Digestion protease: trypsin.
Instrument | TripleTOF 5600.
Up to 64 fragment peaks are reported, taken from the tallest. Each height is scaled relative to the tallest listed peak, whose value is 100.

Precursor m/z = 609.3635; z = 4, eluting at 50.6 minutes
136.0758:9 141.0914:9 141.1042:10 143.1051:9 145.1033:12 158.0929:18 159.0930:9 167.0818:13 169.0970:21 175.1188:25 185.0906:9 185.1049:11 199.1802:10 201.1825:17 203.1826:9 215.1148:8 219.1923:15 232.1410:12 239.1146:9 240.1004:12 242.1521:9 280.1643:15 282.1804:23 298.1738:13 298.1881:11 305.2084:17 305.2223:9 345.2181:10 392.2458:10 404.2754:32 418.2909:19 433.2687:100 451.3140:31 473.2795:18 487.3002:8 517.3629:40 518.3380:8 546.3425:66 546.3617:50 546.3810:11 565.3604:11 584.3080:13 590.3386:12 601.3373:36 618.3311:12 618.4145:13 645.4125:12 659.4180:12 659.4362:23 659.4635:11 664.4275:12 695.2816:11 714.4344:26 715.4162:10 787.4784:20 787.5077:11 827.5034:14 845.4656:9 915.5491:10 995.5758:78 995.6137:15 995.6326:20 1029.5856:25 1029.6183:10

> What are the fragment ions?
175.1188 y1, 232.1410 y2, 345.2181 y3, 473.2795 y4, 601.3373 y5, 714.4344 y6, 827.5034 y7, 995.6137 y9, 433.2687 b1, 546.3617 b2, 659.4362 b3, 787.5077 b4, 915.5491 b5, 1029.5856 b6, 158.0929 y1-NH3, 215.1148 y2-NH3, 584.3080 y5-NH3, 546.3425 y10-NH3^2+, 167.0818 internal PS-H2O, 169.0970 internal PA, 185.0906 internal PS, 280.1643 internal PSL-H2O, 282.1804 internal LPA, 298.1738 internal PSL, 305.2084 tag ion

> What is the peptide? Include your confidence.
[+304.2054]-QIIQQNPSLLPALLQQIGR 99%